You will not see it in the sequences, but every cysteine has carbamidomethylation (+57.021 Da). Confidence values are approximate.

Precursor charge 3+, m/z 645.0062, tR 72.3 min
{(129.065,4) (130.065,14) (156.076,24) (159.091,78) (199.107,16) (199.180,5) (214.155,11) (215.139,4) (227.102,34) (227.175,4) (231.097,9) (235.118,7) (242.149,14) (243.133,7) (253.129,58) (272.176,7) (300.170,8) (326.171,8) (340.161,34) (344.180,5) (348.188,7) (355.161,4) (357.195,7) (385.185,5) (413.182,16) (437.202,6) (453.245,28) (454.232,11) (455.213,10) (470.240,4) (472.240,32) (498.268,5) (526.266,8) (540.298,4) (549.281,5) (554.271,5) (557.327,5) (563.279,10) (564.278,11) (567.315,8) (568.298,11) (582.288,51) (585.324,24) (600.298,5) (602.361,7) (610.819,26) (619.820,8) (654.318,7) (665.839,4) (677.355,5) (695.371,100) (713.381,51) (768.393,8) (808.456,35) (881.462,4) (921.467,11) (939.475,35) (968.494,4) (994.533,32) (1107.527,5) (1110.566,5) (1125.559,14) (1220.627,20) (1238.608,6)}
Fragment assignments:
- y6, 695.37
- immonium W, 159.09
- y2, 253.13
- b6, 713.38
- y5, 582.29
- b8, 939.48
- y7, 808.46
- y3, 340.16
- int(PE), 227.10
- y8, 994.53
- b4, 472.24
- y4, 453.25
- y10^2, 610.82
- y1, 156.08
- b5, 585.32
- y10, 1220.63
- int(PEW), 413.18
- int(PE-CO), 199.11
- b2, 242.15
- b9, 1125.56
- a2, 214.16
- b5-NH3, 568.30
- y5-H2O, 564.28
- b8-H2O, 921.47
- b4-H2O, 454.23
- b4-NH3, 455.21
- int(TE), 231.10
- b5-H2O, 567.32
- int(PEWL), 526.27
- int(WL), 300.17
- b3-NH3, 326.17
- int(PEWLLE), 768.39
- y2-H2O, 235.12
- int(WL-CO), 272.18
- y6^2, 348.19
- int(EI), 243.13
- int(LL-CO), 199.18
- int(ITE), 344.18
- a5, 557.33
- y6-H2O, 677.36
- int(LL), 227.18
- int(QPE), 355.16
- y11-H2O^2, 665.84
- int(IT), 215.14
Best candidate: QITEIQPEWLLEISPH (confidence 99%)
Modifications: none; Error: -1.3 ppm; Explained intensity: 88%; Bond coverage: 12 of 15; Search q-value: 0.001; Protein's organism: Schizosaccharomyces pombe; Cleavage: one end was not made by the enzyme; Residues the ladder does not order: Q1-I2, T3-E4, P7-E8

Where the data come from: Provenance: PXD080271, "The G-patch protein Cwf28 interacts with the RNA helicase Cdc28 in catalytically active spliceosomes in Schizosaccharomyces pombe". The origin of the sample is Schizosaccharomyces pombe. Conditions of this sample: strain: h- cwf28-TAP::KanMX4; genotype: Cwf28 C-terminally TAP-tagged; material: tandem affinity purification eluate from cells; treatment: bait: Cwf28-TAP; medium: YE + 5S, 32 °C; extract: tandem affinity purification, tryptic digest. Digestion of the proteins employed trypsin. MS/MS on LTQ Orbitrap Elite, fragmentation by HCD.